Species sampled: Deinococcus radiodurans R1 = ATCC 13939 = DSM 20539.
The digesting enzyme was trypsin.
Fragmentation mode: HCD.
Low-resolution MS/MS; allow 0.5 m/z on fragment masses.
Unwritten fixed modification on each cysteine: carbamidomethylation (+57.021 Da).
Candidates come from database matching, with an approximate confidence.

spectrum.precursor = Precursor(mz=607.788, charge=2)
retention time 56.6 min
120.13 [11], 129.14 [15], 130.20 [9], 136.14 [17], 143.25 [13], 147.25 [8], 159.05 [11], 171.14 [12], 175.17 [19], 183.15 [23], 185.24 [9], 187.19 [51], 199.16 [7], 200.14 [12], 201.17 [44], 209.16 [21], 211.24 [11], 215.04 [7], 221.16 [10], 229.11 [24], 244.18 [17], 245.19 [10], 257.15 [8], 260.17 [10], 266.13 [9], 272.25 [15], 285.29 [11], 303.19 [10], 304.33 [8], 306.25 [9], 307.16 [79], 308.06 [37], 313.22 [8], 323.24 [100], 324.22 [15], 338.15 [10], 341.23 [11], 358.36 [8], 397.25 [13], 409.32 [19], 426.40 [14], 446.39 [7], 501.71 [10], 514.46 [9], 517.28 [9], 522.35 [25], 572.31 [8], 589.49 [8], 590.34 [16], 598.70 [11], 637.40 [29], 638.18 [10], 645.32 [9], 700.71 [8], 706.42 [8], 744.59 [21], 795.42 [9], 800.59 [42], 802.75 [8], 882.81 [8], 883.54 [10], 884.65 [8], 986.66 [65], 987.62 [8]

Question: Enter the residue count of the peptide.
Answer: 10 residues.

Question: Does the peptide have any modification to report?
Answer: No reportable modification.

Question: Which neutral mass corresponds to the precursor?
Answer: M = (m/z − 1.00728) × 2 = 1213.561 Da.

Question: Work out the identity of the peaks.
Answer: 136.14 = imm. Y; 175.17 = y1; 201.17 = a2; 211.24 = b2-18; 229.11 = b2; 338.15 = y2; 397.25 = b4-18; 409.32 = y3; 522.35 = y4; 598.70 = precursor-18^2+; 637.40 = y5; 800.59 = y6; 986.66 = y8; 987.62 = y8 isotope

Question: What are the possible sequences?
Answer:
1. EVGEYDIAYR [99%]

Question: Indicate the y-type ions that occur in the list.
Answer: y1, y2, y3, y4, y5, y6 and y8.

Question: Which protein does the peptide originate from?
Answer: Large ribosomal subunit protein bL9 (rplI, Q9RY49), residues 120 to 129.

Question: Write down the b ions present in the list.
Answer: b2.

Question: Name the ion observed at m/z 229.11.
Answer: The m/z 229.11 peak is b2, meaning the first 2 residues (EV), charge 1+.